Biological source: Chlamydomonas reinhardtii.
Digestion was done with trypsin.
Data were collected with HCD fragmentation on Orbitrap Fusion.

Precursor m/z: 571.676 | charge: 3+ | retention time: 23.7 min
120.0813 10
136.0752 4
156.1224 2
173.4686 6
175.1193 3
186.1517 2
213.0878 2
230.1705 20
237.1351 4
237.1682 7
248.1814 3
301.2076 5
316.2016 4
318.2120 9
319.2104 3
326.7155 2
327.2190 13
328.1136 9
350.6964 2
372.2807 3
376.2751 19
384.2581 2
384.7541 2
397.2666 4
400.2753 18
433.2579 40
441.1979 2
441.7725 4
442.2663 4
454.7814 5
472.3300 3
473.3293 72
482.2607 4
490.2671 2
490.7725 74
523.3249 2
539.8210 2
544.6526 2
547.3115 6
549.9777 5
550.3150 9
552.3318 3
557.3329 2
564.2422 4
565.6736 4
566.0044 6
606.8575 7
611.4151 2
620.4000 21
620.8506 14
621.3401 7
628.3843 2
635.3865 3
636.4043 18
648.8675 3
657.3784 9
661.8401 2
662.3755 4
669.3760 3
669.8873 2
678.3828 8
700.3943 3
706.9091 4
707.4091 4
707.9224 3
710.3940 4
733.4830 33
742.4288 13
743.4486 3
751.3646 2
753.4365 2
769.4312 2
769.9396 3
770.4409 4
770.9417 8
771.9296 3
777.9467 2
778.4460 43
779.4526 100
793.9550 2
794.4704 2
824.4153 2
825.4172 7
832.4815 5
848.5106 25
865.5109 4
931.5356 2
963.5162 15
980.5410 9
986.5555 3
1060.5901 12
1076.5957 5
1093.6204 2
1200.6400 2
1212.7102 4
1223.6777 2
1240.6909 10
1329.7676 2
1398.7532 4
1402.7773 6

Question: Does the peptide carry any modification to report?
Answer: Yes; a TMT 6/10/11-plex tag on the N-terminus and a TMT 6/10/11-plex tag on K11.

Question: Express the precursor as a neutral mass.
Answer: 1712.006 Da [(m/z − 1.00728) × 3].

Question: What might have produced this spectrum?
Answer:
1. [TMT6plex]-AVPRPDDIFPK[TMT6plex] [99%]

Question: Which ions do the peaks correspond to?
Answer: 120.0813 imm(F) | 213.0878 internal PD | 230.1705 tag ion | 237.1682 y2^2+ | 301.2076 b1 | 318.2120 b4-H2O^2+ | 327.2190 b4^2+ | 328.1136 internal PDD | 372.2807 a2 | 376.2751 y1 | 400.2753 b2 | 433.2579 b6^2+ | 441.1979 internal PDDI | 473.3293 y2 | 482.2607 b7-NH3^2+ | 490.7725 b7^2+ | 547.3115 b8^2+ | 565.6736 precursor-H2O^3+ | 566.0044 precursor-NH3^3+ | 620.4000 y3 | 620.8506 b9^2+ | 636.4043 b4-NH3 | 648.8675 y9-NH3^2+ | 657.3784 y9^2+ | 669.3760 b10^2+ | 706.9091 y10^2+ | 707.4091 y10^2+ 13C | 733.4830 y4 | 848.5106 y5 | 865.5109 b6 | 980.5410 b7 | 1060.5901 y7 | 1076.5957 b8-NH3 | 1093.6204 b8 | 1240.6909 b9

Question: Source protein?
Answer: Peptidase M14 domain-containing protein (CHLRE_16g668950v5, A8JB30), residues 345 to 355.